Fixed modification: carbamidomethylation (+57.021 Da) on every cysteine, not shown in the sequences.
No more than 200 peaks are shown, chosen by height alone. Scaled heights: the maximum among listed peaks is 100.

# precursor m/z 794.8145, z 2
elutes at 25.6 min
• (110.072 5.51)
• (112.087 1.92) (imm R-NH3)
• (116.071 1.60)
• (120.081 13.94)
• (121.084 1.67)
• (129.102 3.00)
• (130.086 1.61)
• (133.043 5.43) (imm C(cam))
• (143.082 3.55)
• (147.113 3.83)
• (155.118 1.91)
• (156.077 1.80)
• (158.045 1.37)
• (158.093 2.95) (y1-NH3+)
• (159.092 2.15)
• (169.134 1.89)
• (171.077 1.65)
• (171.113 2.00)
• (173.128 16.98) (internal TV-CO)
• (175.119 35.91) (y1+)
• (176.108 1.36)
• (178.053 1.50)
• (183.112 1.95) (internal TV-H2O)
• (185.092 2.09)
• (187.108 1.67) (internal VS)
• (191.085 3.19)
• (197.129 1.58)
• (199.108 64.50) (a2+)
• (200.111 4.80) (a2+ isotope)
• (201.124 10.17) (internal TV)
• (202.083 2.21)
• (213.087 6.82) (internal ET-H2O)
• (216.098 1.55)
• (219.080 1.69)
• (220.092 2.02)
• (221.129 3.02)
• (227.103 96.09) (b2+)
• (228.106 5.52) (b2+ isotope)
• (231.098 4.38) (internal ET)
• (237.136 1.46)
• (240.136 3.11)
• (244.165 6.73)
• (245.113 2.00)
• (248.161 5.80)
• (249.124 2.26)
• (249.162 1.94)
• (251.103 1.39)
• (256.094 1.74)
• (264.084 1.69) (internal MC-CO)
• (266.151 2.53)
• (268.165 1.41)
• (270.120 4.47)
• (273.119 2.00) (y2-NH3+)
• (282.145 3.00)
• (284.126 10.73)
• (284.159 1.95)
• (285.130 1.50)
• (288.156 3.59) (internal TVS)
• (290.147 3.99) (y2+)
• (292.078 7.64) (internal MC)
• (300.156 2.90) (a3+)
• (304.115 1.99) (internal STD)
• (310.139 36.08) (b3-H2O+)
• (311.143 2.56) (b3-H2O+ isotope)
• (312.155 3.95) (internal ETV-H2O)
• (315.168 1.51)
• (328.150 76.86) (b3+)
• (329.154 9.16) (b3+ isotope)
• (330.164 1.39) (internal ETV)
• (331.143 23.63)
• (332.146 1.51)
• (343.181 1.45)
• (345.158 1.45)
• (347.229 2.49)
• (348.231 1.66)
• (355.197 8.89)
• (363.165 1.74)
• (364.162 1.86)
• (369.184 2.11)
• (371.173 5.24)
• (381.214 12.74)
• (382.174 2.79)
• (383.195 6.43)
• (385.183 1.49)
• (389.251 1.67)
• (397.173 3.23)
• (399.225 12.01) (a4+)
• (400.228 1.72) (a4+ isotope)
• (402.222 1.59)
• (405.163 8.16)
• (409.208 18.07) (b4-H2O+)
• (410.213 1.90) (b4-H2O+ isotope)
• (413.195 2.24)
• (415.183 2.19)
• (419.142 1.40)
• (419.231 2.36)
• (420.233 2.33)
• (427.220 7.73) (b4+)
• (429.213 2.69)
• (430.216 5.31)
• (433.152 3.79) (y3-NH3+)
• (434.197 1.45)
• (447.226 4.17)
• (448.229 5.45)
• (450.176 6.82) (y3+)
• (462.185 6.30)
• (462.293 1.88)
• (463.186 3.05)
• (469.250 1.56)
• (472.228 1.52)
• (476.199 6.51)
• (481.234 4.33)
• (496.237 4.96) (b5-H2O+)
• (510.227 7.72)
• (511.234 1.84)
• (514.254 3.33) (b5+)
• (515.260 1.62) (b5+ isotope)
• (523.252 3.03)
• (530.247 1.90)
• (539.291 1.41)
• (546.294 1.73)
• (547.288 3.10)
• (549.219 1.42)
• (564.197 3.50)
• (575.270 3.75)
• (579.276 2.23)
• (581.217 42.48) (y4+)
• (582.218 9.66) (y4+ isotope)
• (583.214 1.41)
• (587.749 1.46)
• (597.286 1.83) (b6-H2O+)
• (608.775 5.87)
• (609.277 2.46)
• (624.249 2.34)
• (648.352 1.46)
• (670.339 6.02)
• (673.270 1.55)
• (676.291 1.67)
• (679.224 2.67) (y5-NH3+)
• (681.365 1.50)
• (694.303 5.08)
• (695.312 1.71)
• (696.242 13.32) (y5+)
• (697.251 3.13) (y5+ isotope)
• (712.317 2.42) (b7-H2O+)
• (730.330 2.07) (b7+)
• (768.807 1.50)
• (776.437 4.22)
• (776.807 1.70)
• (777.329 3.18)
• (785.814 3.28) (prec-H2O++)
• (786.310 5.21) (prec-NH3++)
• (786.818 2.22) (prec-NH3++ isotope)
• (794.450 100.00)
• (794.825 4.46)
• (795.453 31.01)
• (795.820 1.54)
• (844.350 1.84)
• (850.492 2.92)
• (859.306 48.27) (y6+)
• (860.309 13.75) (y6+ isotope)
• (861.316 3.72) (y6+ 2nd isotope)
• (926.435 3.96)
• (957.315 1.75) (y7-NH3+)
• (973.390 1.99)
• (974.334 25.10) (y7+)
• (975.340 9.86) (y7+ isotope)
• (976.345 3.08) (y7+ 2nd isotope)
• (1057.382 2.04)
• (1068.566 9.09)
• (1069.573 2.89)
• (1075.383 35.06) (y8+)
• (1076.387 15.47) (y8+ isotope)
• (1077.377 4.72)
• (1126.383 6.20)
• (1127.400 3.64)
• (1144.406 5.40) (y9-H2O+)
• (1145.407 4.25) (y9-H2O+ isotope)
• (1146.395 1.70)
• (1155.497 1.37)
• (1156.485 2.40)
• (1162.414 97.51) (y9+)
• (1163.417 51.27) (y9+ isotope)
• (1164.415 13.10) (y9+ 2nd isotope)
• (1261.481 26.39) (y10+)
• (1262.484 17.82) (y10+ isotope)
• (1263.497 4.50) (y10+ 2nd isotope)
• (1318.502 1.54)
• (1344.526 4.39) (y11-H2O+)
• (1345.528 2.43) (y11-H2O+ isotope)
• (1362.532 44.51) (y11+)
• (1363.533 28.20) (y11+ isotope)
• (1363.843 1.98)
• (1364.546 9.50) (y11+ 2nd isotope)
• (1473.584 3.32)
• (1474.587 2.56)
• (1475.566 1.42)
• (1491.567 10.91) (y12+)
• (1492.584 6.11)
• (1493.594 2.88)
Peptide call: PETVSTDYDMCDR
P(correct): 99%
Mods: only the fixed ones | Chemical formula: C63H97N17O27S2 | Theoretical neutral mass: 1587.6181 Da | Mass error: -2.3 ppm | Explained intensity: 66% | Backbone bonds with an ion: 12 of 12 | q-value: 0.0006 | From protein: Multifunctional protein CAD (CAD, P27708) | Protein positions: 976-988 | Observed mass: 1587.614 Da

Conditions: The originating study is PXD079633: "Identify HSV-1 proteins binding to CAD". The sample comes from Homo sapiens. Anti-Flag or IgG agarose pull-down from HSV-1-infected HEK293T expressing Flag-CAD; on-bead DTT/IAA reduction-alkylation, trypsin digestion, C18 desalting; C18 PepMap nanoLC, Q Exactive positive mode, top-14 DDA; Proteome Discoverer SEQUEST with Minora label-free quantification. Conditions of this sample: strain: HEK293T; material: cell lysate; genotype: overexpression of Flag-tagged CAD; treatment: HSV-1 infection. The protein sample was treated with trypsin for digestion. Spectra from Q Exactive, fragmentation method HCD.